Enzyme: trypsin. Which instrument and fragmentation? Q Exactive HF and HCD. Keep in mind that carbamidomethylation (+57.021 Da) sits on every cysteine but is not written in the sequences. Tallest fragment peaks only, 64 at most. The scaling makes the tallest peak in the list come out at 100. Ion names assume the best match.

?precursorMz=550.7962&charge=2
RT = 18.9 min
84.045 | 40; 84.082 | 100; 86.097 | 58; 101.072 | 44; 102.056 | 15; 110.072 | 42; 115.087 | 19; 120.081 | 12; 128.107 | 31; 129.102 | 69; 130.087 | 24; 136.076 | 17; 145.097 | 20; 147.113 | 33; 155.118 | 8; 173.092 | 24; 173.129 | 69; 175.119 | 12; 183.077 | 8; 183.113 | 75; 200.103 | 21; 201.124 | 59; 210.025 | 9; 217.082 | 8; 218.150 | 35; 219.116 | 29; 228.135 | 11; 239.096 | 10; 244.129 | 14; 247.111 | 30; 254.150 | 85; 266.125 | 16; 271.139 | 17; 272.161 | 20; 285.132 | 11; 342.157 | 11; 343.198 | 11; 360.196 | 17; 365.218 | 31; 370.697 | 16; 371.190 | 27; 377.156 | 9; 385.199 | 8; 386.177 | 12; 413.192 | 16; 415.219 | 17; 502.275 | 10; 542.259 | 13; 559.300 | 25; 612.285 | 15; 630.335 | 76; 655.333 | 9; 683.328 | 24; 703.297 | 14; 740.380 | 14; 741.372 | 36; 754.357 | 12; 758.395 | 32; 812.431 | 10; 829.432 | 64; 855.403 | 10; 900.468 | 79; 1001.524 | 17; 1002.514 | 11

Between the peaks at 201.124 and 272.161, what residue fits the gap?
Taking the difference yields 71.037, in agreement with alanine (A), residue mass 71.037.

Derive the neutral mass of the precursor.
The m/z less the proton mass (1.00728), all multiplied by 2, is 1099.578 Da.

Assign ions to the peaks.
147.113 [y1 +K], 218.150 [y2 +A], 365.218 [y3 +F], 502.275 [y4 +H], 559.300 [y5 +G], 630.335 [y6 +A], 758.395 [y7 +Q], 829.432 [y8 +A], 415.219 [y8(2+)], 900.468 [y9 +A], 1001.524 [y10 +T], 201.124 [b2 +VT], 272.161 [b3 +A], 343.198 [b4 +A], 129.102 [y1-18], 130.087 [y1-17], 741.372 [y7-17], 371.190 [y7-17(2+)], 183.113 [b2-18], 254.150 [b3-18], 173.129 [a2], 145.097 [internal-TA-28], 173.092 [internal-TA], 200.103 [internal-AQ], 244.129 [internal-TAA], 266.125 [internal-AGH], 271.139 [internal-AAQ], 285.132 [internal-HF], 342.157 [internal-GHF], 413.192 [internal-AGHF], 84.045 [Q-17 immonium], 84.082 [K-17 immonium], 101.072 [Q immonium], 110.072 [H immonium], 120.081 [F immonium]

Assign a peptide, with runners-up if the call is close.
VTAAQAGHFAK (confidence 0.99)

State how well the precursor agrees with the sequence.
By calculation the m/z is 550.7960, which means an error of +0.4 ppm.

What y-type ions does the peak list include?
y1, y2, y3, y4, y5, y6, y7, y8, y9 and y10.

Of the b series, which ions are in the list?
b2, b3 and b4.